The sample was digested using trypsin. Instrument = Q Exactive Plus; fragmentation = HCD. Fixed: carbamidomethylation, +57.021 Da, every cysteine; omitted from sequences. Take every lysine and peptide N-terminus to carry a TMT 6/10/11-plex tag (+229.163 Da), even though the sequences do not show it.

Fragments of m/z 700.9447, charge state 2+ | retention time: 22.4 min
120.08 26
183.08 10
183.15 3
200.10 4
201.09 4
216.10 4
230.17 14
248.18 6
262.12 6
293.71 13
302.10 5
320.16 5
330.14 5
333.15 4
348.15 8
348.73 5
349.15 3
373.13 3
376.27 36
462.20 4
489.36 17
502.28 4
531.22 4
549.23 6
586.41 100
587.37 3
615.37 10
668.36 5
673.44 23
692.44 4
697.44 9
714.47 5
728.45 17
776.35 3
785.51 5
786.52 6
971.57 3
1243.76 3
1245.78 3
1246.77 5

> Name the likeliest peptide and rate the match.
GTNLLPTVK [secure, 99%]

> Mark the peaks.
230.17 = tag ion, 376.27 = y1, 502.28 = b3, 587.37 = a4, 615.37 = b4, 673.44 = y4, 692.44 = precursor-NH3++, 728.45 = b5, 786.52 = y5

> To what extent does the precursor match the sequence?
The calculated m/z is 700.9475, so the error is -4.0 ppm.